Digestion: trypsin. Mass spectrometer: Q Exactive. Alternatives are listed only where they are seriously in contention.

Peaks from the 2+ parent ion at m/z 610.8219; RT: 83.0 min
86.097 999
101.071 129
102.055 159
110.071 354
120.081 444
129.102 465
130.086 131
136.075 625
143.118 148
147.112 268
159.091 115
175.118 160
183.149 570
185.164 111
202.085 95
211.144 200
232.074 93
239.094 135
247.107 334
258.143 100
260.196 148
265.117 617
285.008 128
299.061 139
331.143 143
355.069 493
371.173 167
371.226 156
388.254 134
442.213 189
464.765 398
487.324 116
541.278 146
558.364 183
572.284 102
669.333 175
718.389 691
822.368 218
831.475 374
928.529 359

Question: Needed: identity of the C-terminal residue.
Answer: Residue: lysine (K).

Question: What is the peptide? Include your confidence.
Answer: EYPLC[Carbamidomethyl]AVQLK
Confidence in the match: near certain, 99%

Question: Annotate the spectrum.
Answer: immonium L/I (86.097), immonium Q (101.071), a1 (102.055), y1-H2O (129.102), y1-NH3 (130.086), immonium Y (136.075), y1 (147.112), PL-CO internal (183.149), PL internal (211.144), C[Carbamidomethyl]A internal (232.074), y2 (260.196), a2 (265.117), C[Carbamidomethyl]AV internal (331.143), PLC[Carbamidomethyl] internal (371.173), y3-NH3 (371.226), y3 (388.254), PLC[Carbamidomethyl]A internal (442.213), y8^2+ (464.765), y4 (487.324), PLC[Carbamidomethyl]AV internal (541.278), y5 (558.364), PLC[Carbamidomethyl]AVQ internal (669.333), y6 (718.389), y7 (831.475), y8 (928.529)

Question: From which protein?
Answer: Nicastrin (MEDL_16307, A0A8S3R3I6), residues 204 to 213 (other genes whose proteins hold it: 1).